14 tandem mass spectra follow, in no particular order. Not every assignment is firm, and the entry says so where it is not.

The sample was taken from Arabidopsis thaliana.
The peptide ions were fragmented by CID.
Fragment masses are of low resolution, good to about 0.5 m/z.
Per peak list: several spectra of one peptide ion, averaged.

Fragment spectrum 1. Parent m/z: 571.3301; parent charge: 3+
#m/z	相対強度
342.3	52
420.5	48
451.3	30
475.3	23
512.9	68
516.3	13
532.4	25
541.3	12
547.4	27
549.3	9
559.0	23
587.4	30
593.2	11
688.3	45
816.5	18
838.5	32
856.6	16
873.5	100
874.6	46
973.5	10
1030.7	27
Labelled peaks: 342.3 b(4)++, 420.5 b(6)++, 451.3 y(13)+++, 475.3 b(2), 512.9 b(8)++, 587.4 y(5), 688.3 y(6), 816.5 y(7), 873.5 y(8), 874.6 y(8) 13C
Top candidate: [+304.2054]-GIAHGVGQTEILGR [probable, 90%]

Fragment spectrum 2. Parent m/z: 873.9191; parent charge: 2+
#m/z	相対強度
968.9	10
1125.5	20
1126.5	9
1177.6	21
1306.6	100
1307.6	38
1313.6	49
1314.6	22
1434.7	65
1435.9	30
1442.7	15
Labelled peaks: 1125.5 y(10), 1126.5 y(10) 13C, 1177.6 b(9), 1306.6 b(10), 1307.6 b(10) 13C, 1313.6 y(12), 1314.6 y(12) 13C, 1434.7 b(11), 1435.9 b(11) 13C
Top candidate: [+304.2054]-EGMAGQELGEQFF [probable, 90%]

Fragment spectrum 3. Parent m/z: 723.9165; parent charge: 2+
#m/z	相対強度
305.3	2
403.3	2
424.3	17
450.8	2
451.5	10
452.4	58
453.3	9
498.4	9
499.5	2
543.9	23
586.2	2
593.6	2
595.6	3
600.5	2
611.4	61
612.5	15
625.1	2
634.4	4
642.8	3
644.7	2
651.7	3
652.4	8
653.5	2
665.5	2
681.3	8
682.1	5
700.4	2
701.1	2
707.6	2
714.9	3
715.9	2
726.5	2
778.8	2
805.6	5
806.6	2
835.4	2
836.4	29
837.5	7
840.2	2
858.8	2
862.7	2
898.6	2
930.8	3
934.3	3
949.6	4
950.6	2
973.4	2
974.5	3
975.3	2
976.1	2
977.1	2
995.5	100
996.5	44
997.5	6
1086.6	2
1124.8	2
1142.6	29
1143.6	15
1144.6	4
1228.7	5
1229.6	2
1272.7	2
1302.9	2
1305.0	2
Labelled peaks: 424.3 a(1), 452.4 b(1), 453.3 b(1) 13C, 498.4 y(4), 499.5 y(4) 13C, 611.4 y(5), 612.5 y(5) 13C, 714.9 precursor-H2O++, 836.4 b(5), 837.5 b(5) 13C, 898.6 y(8), 949.6 b(6), 950.6 b(6) 13C, 995.5 y(9), 996.5 y(9) 13C, 1272.7 b(9)
Top candidate: [+304.2054]-FPGDDIPIIR [confident, 99%]

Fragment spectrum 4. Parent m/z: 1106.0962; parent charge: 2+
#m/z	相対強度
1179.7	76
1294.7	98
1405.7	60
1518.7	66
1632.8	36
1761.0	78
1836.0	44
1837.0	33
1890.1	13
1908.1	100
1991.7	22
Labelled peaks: 1179.7 y(7), 1294.7 y(8), 1405.7 b(10), 1518.7 b(11), 1761.0 b(13), 1836.0 y(13), 1837.0 y(13) 13C
Top candidate: [+304.2054]-AILEADDDEELLEK[+304.2054] [probable, 90%]

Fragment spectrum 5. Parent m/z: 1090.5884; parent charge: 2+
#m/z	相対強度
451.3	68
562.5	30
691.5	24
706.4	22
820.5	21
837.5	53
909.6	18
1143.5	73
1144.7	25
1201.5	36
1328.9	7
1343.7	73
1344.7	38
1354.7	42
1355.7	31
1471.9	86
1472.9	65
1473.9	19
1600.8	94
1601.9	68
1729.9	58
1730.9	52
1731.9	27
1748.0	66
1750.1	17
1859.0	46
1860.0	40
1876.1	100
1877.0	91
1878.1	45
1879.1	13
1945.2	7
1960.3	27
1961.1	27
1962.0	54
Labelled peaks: 451.3 y(1), 562.5 b(2)-H2O or y(2)-H2O, 691.5 y(3)-H2O, 706.4 b(4)-H2O, 820.5 b(5)-NH3, 837.5 b(5), 1143.5 y(7), 1144.7 y(7) 13C, 1343.7 y(9), 1344.7 y(9) 13C, 1354.7 b(10)-H2O, 1355.7 b(10)-H2O 13C, 1471.9 b(11), 1472.9 b(11) 13C, 1600.8 y(12), 1601.9 y(12) 13C, 1729.9 b(13), 1730.9 b(13) 13C, 1748.0 y(13)
Top candidate: [+304.2054]-QFGSLAEYTAVEEK[+304.2054] [probable, 90%]

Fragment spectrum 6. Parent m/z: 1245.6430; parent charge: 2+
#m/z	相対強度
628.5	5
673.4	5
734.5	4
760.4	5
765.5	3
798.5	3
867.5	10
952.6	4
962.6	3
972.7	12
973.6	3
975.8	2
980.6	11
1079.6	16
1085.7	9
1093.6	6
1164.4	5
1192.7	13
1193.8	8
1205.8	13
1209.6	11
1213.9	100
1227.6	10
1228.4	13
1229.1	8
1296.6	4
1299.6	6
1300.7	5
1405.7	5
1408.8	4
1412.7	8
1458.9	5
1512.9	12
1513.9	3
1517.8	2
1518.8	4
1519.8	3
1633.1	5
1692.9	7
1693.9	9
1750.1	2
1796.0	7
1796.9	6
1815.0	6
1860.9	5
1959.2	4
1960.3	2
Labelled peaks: 760.4 b(4), 798.5 y(8), 972.7 b(6), 973.6 b(6) 13C, 1085.7 b(7), 1213.9 b(8), 1405.7 y(13), 1458.9 b(10), 1518.8 y(14), 1519.8 y(14) 13C, 1692.9 b(12), 1750.1 b(13)
Top candidate: [+304.2054]-VLNEVLLQNMYAGFAGSM[+15.9949]GR [probable, 90%]

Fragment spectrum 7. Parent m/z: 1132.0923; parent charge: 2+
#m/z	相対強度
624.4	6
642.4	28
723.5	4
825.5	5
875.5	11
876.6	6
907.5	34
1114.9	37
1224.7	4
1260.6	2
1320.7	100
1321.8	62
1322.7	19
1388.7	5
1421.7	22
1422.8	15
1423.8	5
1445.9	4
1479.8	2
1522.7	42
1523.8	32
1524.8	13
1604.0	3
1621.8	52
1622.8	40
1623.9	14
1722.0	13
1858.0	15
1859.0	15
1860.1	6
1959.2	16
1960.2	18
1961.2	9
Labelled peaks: 624.4 b(3)-H2O, 642.4 b(3), 723.5 b(4)-H2O, 825.5 b(5)-NH3, 875.5 y(9), 876.6 y(9) 13C, 1224.7 b(10)-NH3, 1320.7 y(14), 1321.8 y(14) 13C, 1388.7 b(11), 1421.7 y(15), 1422.8 y(15) 13C, 1445.9 b(12), 1522.7 y(16), 1523.8 y(16) 13C, 1604.0 y(17)-H2O, 1621.8 y(17), 1622.8 y(17) 13C, 1858.0 y(19), 1859.0 y(19) 13C
Top candidate: [+304.2054]-THVVTTPGSGFGPGGEGFVR [probable, 90%]

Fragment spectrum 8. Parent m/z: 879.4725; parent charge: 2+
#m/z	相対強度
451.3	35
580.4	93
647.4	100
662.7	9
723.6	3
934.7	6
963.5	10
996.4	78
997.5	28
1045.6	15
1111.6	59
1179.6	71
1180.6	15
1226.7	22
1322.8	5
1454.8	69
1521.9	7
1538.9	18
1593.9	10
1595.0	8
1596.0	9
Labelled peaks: 451.3 y(1), 580.4 y(2), 647.4 b(3), 934.7 a(6), 996.4 y(6), 997.5 y(6) 13C, 1045.6 b(7)-H2O, 1111.6 y(7), 1226.7 y(8), 1322.8 y(9)-NH3
Top candidate: [+304.2054]-NLDDTVTDEK[+304.2054] [confident, 99%]

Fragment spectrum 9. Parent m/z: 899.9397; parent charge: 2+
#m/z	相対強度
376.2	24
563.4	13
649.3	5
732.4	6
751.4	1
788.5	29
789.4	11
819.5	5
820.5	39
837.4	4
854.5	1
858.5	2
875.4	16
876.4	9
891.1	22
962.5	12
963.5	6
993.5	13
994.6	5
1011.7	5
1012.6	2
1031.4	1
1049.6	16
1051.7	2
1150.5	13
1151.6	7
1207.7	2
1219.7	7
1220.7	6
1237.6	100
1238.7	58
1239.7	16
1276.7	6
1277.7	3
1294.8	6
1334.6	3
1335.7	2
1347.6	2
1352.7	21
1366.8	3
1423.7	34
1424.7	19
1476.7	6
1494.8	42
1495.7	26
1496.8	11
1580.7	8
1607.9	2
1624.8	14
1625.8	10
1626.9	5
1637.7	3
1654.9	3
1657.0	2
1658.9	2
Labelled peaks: 376.2 b(1), 649.3 b(4), 732.4 b(5)-H2O, 788.5 y(8), 789.4 y(8) 13C, 819.5 b(6)-H2O, 837.4 b(6), 858.5 y(9)-NH3, 875.4 y(9), 876.4 y(9) 13C, 891.1 precursor-H2O++, 962.5 y(10), 963.5 y(10) 13C, 993.5 b(8)-H2O, 994.6 b(8)-H2O 13C, 1011.7 b(8), 1012.6 b(8) 13C, 1031.4 y(11)-H2O, 1049.6 y(11), 1150.5 y(12), 1151.6 y(12) 13C, 1219.7 y(13)-H2O, 1237.6 y(13), 1238.7 y(13) 13C, 1276.7 b(11)-H2O, 1277.7 b(11)-H2O 13C, 1294.8 b(11), 1334.6 y(14)-H2O, 1347.6 b(12)-H2O, 1352.7 y(14), 1423.7 y(15), 1424.7 y(15) 13C, 1624.8 b(15), 1625.8 b(15) 13C
Top candidate: [+304.2054]-AADSTSSSPSVASGDR [confident, 99%]

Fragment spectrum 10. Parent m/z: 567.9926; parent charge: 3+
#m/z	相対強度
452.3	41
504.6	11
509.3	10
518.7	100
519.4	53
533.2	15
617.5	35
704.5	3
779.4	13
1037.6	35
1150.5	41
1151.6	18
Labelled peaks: 518.7 b(6)++, 617.5 b(8)-H2O++, 779.4 y(4), 1150.5 b(7), 1151.6 b(7) 13C
Top candidate: [+304.2054]-QVDEFLNTK[+304.2054] [probable, 90%]

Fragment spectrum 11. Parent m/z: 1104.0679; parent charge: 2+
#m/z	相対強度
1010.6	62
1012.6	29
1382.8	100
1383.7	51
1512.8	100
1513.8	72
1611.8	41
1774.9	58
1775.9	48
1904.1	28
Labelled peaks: 1010.6 b(5), 1382.8 b(9), 1383.7 b(9) 13C, 1512.8 y(13), 1513.8 y(13) 13C, 1611.8 y(14), 1774.9 y(15), 1775.9 y(15) 13C
Top candidate: [+304.2054]-QYVWESVADSSSYLIR [probable, 90%]

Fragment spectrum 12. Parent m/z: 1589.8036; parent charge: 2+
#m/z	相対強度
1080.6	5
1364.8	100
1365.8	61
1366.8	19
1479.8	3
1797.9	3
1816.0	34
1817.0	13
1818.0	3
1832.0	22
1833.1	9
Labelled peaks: 1080.6 y(10)-NH3, 1364.8 y(13), 1365.8 y(13) 13C, 1479.8 y(14), 1797.9 b(15)-NH3
Top candidate: [+304.2054]-PAYLDGSAPGDFGFDPLGLGEVPANLER [possible, 60%]

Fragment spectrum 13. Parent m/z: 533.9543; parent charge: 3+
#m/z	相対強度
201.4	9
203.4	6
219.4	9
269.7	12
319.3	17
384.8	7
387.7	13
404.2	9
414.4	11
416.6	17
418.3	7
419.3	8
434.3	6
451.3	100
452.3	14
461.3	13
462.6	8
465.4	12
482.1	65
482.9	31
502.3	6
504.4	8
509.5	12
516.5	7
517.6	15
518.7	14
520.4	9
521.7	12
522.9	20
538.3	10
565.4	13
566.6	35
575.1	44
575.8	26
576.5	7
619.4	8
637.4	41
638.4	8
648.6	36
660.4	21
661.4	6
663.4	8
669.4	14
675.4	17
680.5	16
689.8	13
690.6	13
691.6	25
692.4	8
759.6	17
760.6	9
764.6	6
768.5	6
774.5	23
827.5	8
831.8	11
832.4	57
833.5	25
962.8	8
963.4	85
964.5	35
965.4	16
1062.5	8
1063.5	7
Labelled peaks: 269.7 y(2)++, 319.3 y(3)++, 384.8 y(4)++, 416.6 b(4)++, 434.3 y(1)-NH3, 451.3 y(1), 452.3 y(1) 13C, 465.4 b(1), 482.1 b(5)++, 520.4 y(2)-H2O, 522.9 b(6)-H2O++, 538.3 y(2), 566.6 b(7)-H2O++, 575.1 b(7)++, 619.4 y(3)-H2O, 637.4 y(3), 638.4 y(3) 13C, 669.4 b(3), 768.5 y(4), 832.4 b(4), 833.5 b(4) 13C, 963.4 b(5), 964.5 b(5) 13C, 1062.5 b(6)
Top candidate: [+304.2054]-C[+57.0215]FGYMVSK[+304.2054] [confident, 99%]

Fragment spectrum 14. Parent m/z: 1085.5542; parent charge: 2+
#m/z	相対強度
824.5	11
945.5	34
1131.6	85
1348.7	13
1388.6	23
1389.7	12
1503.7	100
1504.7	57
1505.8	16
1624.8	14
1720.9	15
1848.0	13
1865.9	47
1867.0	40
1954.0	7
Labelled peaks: 945.5 y(5), 1131.6 y(7), 1388.6 b(9), 1389.7 b(9) 13C, 1503.7 b(10), 1504.7 b(10) 13C
Top candidate: [+304.2054]-ELFETDSVYDSEK[+304.2054] [probable, 90%]